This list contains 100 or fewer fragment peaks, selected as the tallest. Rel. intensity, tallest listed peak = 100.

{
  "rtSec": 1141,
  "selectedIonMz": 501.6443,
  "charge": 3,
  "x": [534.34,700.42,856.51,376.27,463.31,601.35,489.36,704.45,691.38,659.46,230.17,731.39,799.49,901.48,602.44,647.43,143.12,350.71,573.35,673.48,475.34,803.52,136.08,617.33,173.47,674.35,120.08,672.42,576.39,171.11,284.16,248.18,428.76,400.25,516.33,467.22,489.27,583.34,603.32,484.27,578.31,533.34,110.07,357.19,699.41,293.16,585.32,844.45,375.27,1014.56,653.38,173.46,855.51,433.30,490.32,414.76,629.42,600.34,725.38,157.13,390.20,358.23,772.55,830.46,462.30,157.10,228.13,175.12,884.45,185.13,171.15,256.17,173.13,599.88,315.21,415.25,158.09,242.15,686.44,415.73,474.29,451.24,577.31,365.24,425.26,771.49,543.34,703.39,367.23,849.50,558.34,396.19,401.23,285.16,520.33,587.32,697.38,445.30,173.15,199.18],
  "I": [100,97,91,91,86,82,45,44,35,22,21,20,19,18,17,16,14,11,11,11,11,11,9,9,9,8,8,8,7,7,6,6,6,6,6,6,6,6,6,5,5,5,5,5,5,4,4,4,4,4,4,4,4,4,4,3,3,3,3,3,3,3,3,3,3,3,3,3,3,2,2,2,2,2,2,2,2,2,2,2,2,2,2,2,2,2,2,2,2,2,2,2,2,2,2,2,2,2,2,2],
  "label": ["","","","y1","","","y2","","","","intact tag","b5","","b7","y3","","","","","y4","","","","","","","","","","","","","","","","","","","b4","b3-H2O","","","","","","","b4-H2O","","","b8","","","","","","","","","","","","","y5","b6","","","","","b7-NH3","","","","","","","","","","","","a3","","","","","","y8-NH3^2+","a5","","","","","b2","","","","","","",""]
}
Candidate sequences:
#1 [+229.1629]-GNTTQVALIK[+229.1629]	high, 90%
Modifications: a TMT 6/10/11-plex tag on the N-terminus and a TMT 6/10/11-plex tag on K10
Monoisotopic mass: 1501.9234 Da
Error: -8.2 ppm
Bonds covered: 7 of 9
Protein match: Putative 14-3-3 protein (CTHT_0054410, G0SBQ5)

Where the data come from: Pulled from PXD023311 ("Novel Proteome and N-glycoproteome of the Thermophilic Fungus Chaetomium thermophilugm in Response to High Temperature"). The sample material stems from Thermochaetoides thermophila. The protease here was trypsin. Acquisition details: instrument Q Exactive Plus, fragmentation HCD.